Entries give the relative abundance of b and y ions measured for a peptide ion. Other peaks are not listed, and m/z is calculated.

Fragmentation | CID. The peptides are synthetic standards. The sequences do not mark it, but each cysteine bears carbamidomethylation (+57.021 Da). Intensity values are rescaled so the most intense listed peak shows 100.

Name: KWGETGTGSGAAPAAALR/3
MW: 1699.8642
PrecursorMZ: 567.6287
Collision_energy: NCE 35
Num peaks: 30
288.20 2 y2
299.69 41 y6++
335.21 10 y7++
359.24 3 y3
399.24 2 y9++
430.28 7 y4
442.75 1 y10++
452.71 3 b9++
471.26 2 y11++
481.22 2 b10++
501.31 9 y5
516.74 13 b11++
521.79 2 y12++
550.30 4 y13++
552.26 58 b12++
598.37 100 y6
600.82 5 y14++
636.30 3 b14++
659.31 3 b6
669.40 14 y7
671.82 3 b15++
707.34 3 b16++
740.44 5 y8
760.36 2 b7
786.89 1 y17++
797.46 3 y9
904.42 4 b9
961.44 1 b10
1032.47 4 b11
1103.51 11 b12

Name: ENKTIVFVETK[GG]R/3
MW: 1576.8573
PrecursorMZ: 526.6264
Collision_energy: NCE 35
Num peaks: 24
175.12 4 y1
259.66 5 y3++
324.18 6 y4++
343.20 1 b6++
373.71 31 y5++
416.73 4 b7++
417.26 20 y2
447.25 55 y6++
466.27 7 b8++
473.24 14 b4
496.78 8 y7++
518.30 54 y3
581.31 2 b10++
586.32 3 b5
603.85 4 y9++
647.35 100 y4
667.89 20 y10++
685.39 12 b6
702.38 6 b11++
724.91 1 y11++
746.42 27 y5
832.46 14 b7
893.48 11 y6
931.52 3 b8

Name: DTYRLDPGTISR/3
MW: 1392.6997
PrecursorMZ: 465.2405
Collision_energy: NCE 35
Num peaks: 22
175.12 2 y1
217.08 27 b2
238.65 5 y4++
262.15 7 y2
315.68 95 y6++
325.17 5 b5++
375.24 18 y3
382.68 91 b6++
429.74 2 y8++
431.21 11 b7++
459.72 2 b8++
476.28 9 y4
507.79 5 y9++
510.24 20 b9++
533.30 9 y5
536.25 5 b4
566.79 5 b10++
589.32 32 y10++
610.30 2 b11++
630.36 27 y6
649.33 7 b5
764.36 100 b6

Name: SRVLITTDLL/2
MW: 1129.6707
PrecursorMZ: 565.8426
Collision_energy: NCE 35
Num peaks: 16
244.14 2 b2
245.19 6 y2
343.21 2 b3
360.21 4 y3
443.75 37 b8++
456.29 16 b4
461.26 5 y4
500.30 100 b9++
569.38 3 b5
670.42 11 b6
675.39 6 y6
771.47 7 b7
788.48 1 y7
886.50 34 b8
887.54 13 y8
999.58 18 b9

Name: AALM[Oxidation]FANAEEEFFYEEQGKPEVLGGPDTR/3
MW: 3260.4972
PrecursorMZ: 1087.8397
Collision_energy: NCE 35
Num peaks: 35
403.20 7 b4
520.77 1 y10++
545.27 1 y5
550.27 6 b5
602.29 3 y6
613.33 3 y12++
621.31 8 b6
677.36 3 y13++
715.37 3 y7
735.35 4 b7
741.88 3 y14++
806.39 14 b8
814.44 2 y8
887.93 14 y16++
935.43 3 b9
961.47 12 y17++
1035.00 23 y18++
1040.54 81 y10
1064.47 3 b10
1099.52 10 y19++
1164.04 29 y20++
1193.51 3 b11
1225.65 1 y12
1228.57 56 y21++
1264.08 56 y22++
1321.11 96 y23++
1340.58 3 b12
1356.62 88 y24++
1359.13 2 b24++
1430.16 100 y25++
1487.65 2 b13
1493.68 6 b27++
1503.68 32 y26++
1650.71 1 b14
1908.80 1 b16

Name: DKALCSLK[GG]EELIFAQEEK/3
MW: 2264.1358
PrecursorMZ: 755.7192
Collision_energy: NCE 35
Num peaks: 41
244.13 2 b2
276.16 8 y2
294.64 1 b5++
315.17 4 b3
376.18 1 y6++
405.20 10 y3
428.25 20 b4
432.73 2 y7++
515.77 16 b8++
533.26 23 y4
553.79 2 y9++
580.29 10 b9++
588.28 37 b5
604.29 59 y5
618.31 2 y10++
644.81 26 b10++
675.31 12 b6
701.36 67 b11++
739.38 19 y11++
751.36 1 y6
788.40 49 b7
795.92 3 y12++
831.43 49 b13++
839.44 15 y13++
864.45 100 y7
866.95 34 b14++
919.45 23 y14++
930.98 10 b15++
976.00 9 y15++
977.53 42 y8
995.50 10 b16++
1011.51 42 y16++
1030.54 14 b8
1060.02 21 b17++
1075.56 1 y17++
1106.57 17 y9
1159.58 6 b9
1235.62 15 y10
1288.62 3 b10
1401.70 2 b11
1514.79 2 b12

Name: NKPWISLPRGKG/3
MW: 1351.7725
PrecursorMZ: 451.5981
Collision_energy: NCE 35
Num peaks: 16
209.13 7 y4++
243.15 2 b2
257.66 2 y5++
357.72 3 y7++
414.26 2 y8++
417.26 4 y4
507.30 3 y9++
514.31 13 y5
526.28 2 b4
546.82 3 b9++
555.82 100 y10++
627.39 3 y6
639.36 2 b5
714.43 7 y7
726.39 2 b6
827.51 4 y8

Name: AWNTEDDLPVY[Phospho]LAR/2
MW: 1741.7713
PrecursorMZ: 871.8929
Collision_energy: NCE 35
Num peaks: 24
258.12 1 b2
359.24 6 y3
372.17 3 b3
473.21 4 b4
513.75 2 y8++
602.27 17 y4
686.31 3 y11++
701.34 4 y5
717.28 6 b6
743.33 18 y12++
798.39 100 y6
832.31 16 b7
836.37 5 y13++
911.48 24 y7
945.39 25 b8
1026.50 15 y8
1042.45 2 b9
1141.53 37 y9
1270.57 6 y10
1371.62 10 y11
1384.55 4 b11
1485.66 4 y12
1497.63 3 b12
1568.67 3 b13

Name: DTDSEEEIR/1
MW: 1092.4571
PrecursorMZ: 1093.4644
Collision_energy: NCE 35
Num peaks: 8
417.25 5 y3
546.29 12 y4
675.33 2 y5
762.36 100 y6
806.27 4 b7
877.39 5 y7
919.35 1 b8
978.44 87 y8